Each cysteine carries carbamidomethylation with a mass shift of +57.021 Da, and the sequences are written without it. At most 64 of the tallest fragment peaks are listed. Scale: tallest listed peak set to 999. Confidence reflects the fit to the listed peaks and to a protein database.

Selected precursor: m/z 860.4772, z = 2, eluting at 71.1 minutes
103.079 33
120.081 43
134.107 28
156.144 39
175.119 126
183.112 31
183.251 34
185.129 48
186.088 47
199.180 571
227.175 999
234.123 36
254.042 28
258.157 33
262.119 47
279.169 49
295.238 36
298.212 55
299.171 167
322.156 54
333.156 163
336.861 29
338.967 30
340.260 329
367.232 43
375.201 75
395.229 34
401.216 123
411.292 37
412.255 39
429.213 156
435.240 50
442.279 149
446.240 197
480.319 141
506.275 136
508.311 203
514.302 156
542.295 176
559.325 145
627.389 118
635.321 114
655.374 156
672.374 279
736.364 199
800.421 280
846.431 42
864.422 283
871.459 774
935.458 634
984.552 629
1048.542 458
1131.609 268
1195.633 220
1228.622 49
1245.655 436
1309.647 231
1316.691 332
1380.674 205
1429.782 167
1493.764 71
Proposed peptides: {"ILLANFLAQTEALM(ox)R": "high, 99%"}
Modifications: oxidation on M14 | Chemical formula: C77H130N20O22S | Mass error: +0.5 ppm | Cleavages seen: 13 of 14 | Taxon: Homo sapiens | Precursor neutral mass: 1718.940 Da
Assignments: y1 +R at 175.12 | y2 +M(ox) at 322.16 | y3 +L at 435.24 | y4 +A at 506.28 | y5 +E at 635.32 | y6 +T at 736.36 | y7 +Q at 864.42 | y8 +A at 935.46 | y9 +L at 1048.54 | y10 +F at 1195.63 | y11 +N at 1309.65 | y12 +A at 1380.67 | y13 +L at 1493.76 | b2 +IL at 227.18 | b3 +L at 340.26 | b4 +A at 411.29 | y2-CH4SO at 258.16 | y4-CH4SO at 442.28 | y7-CH4SO at 800.42 | y8-CH4SO at 871.46 | y10-CH4SO at 1131.61 | y11-CH4SO at 1245.66 | y12-CH4SO at 1316.69 | y13-CH4SO at 1429.78 | b5-NH3 at 508.31 | b6-NH3 at 655.37 | a2 at 199.18 | LA internal at 185.13 | AN internal at 186.09 | NF-CO internal at 234.12 | NF internal at 262.12 | LLA internal at 298.21 | LAN internal at 299.17 | ANF internal at 333.16 | NFL internal at 375.20 | LLAN internal at 412.26 | LANF internal at 446.24 | imm F at 120.08

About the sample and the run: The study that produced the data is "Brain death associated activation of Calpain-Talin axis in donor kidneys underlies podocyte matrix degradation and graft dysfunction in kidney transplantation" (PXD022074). The sample was taken from Homo sapiens. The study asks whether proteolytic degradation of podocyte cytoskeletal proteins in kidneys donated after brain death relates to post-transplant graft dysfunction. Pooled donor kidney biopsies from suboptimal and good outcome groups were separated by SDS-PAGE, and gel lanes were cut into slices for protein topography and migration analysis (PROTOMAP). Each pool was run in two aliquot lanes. Experimental condition: run type: fraction series; material: kidney cortex biopsy, pooled; fraction: gel slice 12. Enzymatic digestion was performed using trypsin. MS instrument: Q Exactive HF.